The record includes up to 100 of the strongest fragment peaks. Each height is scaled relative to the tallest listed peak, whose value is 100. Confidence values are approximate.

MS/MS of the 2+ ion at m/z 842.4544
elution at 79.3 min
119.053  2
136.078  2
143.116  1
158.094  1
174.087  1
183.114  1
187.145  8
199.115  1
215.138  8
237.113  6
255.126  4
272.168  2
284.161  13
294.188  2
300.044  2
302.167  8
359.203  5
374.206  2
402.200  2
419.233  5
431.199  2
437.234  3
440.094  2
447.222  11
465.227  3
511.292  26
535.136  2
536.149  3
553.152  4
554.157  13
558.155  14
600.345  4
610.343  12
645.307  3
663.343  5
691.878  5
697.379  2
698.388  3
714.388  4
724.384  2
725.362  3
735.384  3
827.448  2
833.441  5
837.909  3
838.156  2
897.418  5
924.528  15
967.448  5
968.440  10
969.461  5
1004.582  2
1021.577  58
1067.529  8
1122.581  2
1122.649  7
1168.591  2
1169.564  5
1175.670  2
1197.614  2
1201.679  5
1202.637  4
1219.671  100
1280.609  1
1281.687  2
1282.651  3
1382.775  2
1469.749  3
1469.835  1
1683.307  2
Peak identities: 272.168 = y2 +PR, 359.203 = y3 +S, 600.345 = y5 +LQ, 714.388 = y6 +N, 924.528 = y8 +PL, 1021.577 = y9 +P, 511.292 = y9++, 1219.671 = y11 +PT, 610.343 = y11++, 691.878 = y12++ +Y, 1469.749 = y13 +S, 735.384 = y13++, 215.138 = b2 +TL, 302.167 = b3 +S, 465.227 = b4 +Y, 663.343 = b6 +PT, 158.094 = y1-NH3, 1201.679 = y11-H2O, 1202.637 = y11-NH3, 284.161 = b3-H2O, 447.222 = b4-H2O, 1067.529 = b10-NH3, 187.145 = a2, 833.441 = parent-H2O++, 136.078 = immonium Y
Call: TLSYPTPPLNLQSPR
Match probability: 99%
Modifications: none
Calculated monoisotopic mass: 1682.8992 Da
Error: -2.9 ppm
Explained intensity: 68%
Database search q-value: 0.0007
Neutral mass: 1682.894 Da
Residues the ladder does not order: T1-L2, P5-T6, P8-L9, L11-Q12, P14-R15

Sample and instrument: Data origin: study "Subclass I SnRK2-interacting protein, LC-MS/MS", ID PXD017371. Material from Arabidopsis thaliana was analysed. Digestion enzyme: trypsin. Data were collected on TripleTOF 5600.